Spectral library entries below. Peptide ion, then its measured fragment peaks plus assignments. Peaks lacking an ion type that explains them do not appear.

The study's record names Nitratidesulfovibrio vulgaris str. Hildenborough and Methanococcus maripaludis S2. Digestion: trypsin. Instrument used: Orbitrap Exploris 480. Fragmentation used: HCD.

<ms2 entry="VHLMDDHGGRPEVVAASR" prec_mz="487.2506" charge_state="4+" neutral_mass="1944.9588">
<mz_values>110.072 175.120 209.141 223.156 237.136 251.151 333.189 350.220 404.227 412.560 450.903 462.482 462.732 489.246 497.219 503.294 521.297 532.925 549.806 570.620 616.307 618.336 672.815 675.848 711.318 733.364 798.885 828.459</mz_values>
<intensity_values>57 13 17 8 48 12 7 10 23 31 36 84 71 12 10 10 12 37 100 66 16 31 8 12 7 37 27 10</intensity_values>
<assignment>"imm(H)" "y1" "a2" "int. HL-CO" "b2" "int. HL" "y3" "b3" "y4" "y12 3+" "y13 3+" "y17 4+" "y17 4+ 13C" "y14 3+" "int. HLMD" "y5" "y10 2+" "y15 3+" "y11 2+" "y16 3+" "y17 3+" "y12 2+" "b12 2+" "y13 2+" "b6" "y14 2+" "y15 2+" "y8"</assignment>
</ms2>
Match confidence: very strong

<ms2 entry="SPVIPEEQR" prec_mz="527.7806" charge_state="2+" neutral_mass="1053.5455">
<mz_values>157.097 169.134 175.119 185.093 197.129 266.151 284.161 303.178 310.214 329.663 369.251 397.247 432.221 561.260 641.290 658.317 771.402 870.471</mz_values>
<intensity_values>9 3 5 13 6 4 38 5 2 6 7 7 4 2 3 100 22 13</intensity_values>
<assignment>"a2" "int. PV-CO" "y1" "b2" "int. PV" "b3-H2O" "b3" "y2" "int. PVI" "y5 2+" "a4" "b4" "y3" "y4" "y5-NH3" "y5" "y6" "y7"</assignment>
</ms2>
Match confidence: very strong

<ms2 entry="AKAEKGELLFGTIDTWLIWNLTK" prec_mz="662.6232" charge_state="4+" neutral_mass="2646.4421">
<mz_values>120.081 129.102 147.114 159.092 200.141 217.083 248.161 272.176 288.136 300.170 301.130 361.247 387.731 401.218 414.217 475.290 614.344 623.348 679.891 737.406 774.453 778.923 787.932 827.469 871.966 880.972 887.539 937.518 940.560 1073.622 1087.615</mz_values>
<intensity_values>17 23 6 100 9 7 19 7 10 7 13 10 6 6 12 26 21 17 7 27 79 15 26 10 9 8 47 7 21 7 11</intensity_values>
<assignment>"imm(F)" "y1-H2O" "y1" "imm(W)" "b2" "int. DT" "y2" "int. WL-CO" "int. TW" "int. WL" "int. WN" "y3" "y6 2+" "int. TWL" "int. IWN" "y4" "b12-H2O 2+" "b12 2+" "b13 2+" "b14 2+" "y6" "b15-H2O 2+" "b15 2+" "b8" "b16-H2O 2+" "b16 2+" "y7" "b17 2+" "b9" "y8" "b10"</assignment>
</ms2>
Match confidence: very strong

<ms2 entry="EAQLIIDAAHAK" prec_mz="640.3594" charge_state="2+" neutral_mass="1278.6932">
<mz_values>101.071 110.072 129.103 173.093 183.077 200.104 201.088 209.105 214.156 218.150 242.151 311.136 329.147 355.208 414.240 424.221 426.247 442.231 480.259 497.285 531.311 537.307 555.315 612.311 707.388 725.397 838.482 951.566 1062.598 1079.627</mz_values>
<intensity_values>31 5 6 8 12 10 4 4 5 5 6 56 47 18 5 19 7 24 4 21 14 4 7 39 4 100 81 48 5 5</intensity_values>
<assignment>"imm(Q)" "imm(H)" "y1-H2O" "a2" "b2-H2O" "int. AQ" "b2" "int. AH" "int. QL-CO" "y2" "int. QL" "b3-H2O" "b3" "y3" "a4" "b4-H2O" "y4" "b4" "y5-NH3" "y5" "y10-H2O 2+" "b5-H2O" "b5" "y6" "y7-H2O" "y7" "y8" "y9" "y10-NH3" "y10"</assignment>
</ms2>
Match confidence: very strong